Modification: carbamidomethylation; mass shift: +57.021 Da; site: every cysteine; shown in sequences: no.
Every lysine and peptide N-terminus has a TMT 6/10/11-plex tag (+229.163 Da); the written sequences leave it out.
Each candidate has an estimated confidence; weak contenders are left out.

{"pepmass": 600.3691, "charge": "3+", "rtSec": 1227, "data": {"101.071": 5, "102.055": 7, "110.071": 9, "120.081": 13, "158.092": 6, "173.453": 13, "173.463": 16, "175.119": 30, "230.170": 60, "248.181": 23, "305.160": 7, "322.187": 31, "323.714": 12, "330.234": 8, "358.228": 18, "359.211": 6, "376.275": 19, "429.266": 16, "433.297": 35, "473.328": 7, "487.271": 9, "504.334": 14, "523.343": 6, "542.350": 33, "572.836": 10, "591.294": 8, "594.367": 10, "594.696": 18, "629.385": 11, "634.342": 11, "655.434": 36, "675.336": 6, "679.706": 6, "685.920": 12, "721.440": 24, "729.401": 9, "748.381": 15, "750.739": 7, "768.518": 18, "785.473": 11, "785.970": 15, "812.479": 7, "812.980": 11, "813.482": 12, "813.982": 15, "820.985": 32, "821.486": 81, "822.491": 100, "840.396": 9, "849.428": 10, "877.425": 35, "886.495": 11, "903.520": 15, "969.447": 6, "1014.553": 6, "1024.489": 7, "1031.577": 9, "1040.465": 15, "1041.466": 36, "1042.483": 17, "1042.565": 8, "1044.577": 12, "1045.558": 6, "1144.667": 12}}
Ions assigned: y1+ = 175.119; y3++ = 323.714; y6+ = 903.520; y7+ = 1031.577; y8+ = 1144.667; y8++ = 572.836; y10++ = 685.920; y11++ = 721.440; b1+ = 358.228; b2+ = 429.266; b3+ = 542.350; b4+ = 655.434; b5+ = 768.518; y1-NH3+ = 158.092; y6-NH3+ = 886.495; y7-NH3+ = 1014.553; a1+ = 330.234; precursor-H2O+++ = 594.367; precursor-NH3+++ = 594.696; immonium Q = 101.071; immonium E = 102.055; cleaved tag = 230.170
Proposed peptide: QALILQGAENKR (99%)
PTMs: only the fixed ones
Formula: C73[13C]8H141N21[15N]2O22
Calculated monoisotopic mass: 1798.0831 Da
Intensity explained: 34%
Backbone bonds with an ion: 8 of 11
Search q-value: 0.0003
Residues the ladder does not order: G7-E9, N10-K11

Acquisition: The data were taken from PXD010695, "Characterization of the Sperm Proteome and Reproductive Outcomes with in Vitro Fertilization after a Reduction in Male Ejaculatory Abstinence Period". The sample is from Homo sapiens. Conditions of this sample: material: sperm from semen; clinical group: normal. Protease used: trypsin. The instrument was Orbitrap Fusion, and the fragmentation method was HCD.